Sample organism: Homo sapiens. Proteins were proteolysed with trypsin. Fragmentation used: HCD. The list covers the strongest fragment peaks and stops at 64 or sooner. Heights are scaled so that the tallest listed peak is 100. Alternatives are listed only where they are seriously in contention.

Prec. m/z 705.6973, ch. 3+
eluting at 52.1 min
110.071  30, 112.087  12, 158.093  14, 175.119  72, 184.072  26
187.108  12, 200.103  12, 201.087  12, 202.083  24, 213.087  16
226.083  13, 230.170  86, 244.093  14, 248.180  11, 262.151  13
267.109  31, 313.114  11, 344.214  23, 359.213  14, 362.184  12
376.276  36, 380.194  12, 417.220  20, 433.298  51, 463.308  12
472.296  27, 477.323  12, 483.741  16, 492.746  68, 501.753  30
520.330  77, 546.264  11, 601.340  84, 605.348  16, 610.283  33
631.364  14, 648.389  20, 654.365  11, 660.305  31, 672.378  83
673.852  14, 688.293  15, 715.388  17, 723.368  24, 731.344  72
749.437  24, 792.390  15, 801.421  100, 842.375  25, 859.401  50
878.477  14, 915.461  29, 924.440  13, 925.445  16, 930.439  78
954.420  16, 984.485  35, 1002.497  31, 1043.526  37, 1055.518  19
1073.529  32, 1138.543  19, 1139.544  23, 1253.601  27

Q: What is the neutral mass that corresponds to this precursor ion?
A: Subtract 1.00728 from the m/z and multiply the result by 3: 2114.070 Da.

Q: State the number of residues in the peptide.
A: 17 residues long.

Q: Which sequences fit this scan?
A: HELTEISNVDVETQSGK(tmt)
Estimated confidence: 0.99

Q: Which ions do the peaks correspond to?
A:
tag ion	230.170
y3	520.330
y2	433.298
y1	376.276
b5	610.283
b2	267.109
Imm-H	110.071
y5	749.437
b6	723.368
b10 M+1	1139.544
y4	648.389
b10	1138.543
b7-H2O	792.390
y6	878.477
y4-NH3	631.364
b8	924.440
b3	380.194
b6++	362.184

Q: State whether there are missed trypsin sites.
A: No, none.

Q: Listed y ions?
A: y1, y2, y3, y4, y5 and y6.